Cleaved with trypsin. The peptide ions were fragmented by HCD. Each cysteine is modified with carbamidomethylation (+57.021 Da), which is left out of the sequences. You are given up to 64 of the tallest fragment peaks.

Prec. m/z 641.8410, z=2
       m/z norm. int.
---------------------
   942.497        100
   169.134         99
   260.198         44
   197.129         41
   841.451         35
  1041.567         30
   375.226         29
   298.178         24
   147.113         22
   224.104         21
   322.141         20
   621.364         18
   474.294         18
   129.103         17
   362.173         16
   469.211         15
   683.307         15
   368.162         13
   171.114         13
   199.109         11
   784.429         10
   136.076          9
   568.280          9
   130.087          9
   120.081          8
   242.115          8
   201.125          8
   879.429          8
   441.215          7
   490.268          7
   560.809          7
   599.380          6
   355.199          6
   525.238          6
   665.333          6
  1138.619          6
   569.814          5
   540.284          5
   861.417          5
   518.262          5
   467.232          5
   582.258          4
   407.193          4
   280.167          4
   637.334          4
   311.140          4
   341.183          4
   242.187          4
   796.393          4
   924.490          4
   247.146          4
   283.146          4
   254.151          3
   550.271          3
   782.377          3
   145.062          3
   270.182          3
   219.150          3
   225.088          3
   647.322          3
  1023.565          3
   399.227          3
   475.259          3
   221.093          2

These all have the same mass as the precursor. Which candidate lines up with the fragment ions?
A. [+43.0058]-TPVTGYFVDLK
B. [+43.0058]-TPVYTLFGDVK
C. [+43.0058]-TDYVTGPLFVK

A

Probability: 99%
Peak assignments: 120.081 (F immonium) | 129.103 (y1-H2O) | 130.087 (y1-NH3) | 136.076 (Y immonium) | 145.062 (b1) | 147.113 (y1) | 169.134 (int. PV-CO) | 197.129 (int. PV) | 201.125 (int. VT) | 219.150 (int. FV-CO) | 221.093 (int. GY) | 224.104 (b2-H2O) | 242.115 (b2) | 242.187 (y2-H2O) | 247.146 (int. FV) | 260.198 (y2) | 280.167 (int. PVT-H2O) | 283.146 (int. YF-CO) | 298.178 (int. PVT) | 311.140 (int. YF) | 322.141 (int. TGY) | 341.183 (b3) | 355.199 (int. PVTG) | 362.173 (int. FVD) | 368.162 (int. GYF) | 375.226 (y3) | 467.232 (int. GYFV) | 469.211 (int. TGYF) | 474.294 (y4) | 475.259 (int. FVDL) | 518.262 (int. PVTGY) | 525.238 (int. YFVD) | 560.809 (y10-H2O++) | 569.814 (y10++) | 621.364 (y5) | 665.333 (int. PVTGYF) | 784.429 (y6) | 841.451 (y7) | 924.490 (y8-H2O) | 942.497 (y8) | 1023.565 (y9-H2O) | 1041.567 (y9) | 1138.619 (y10)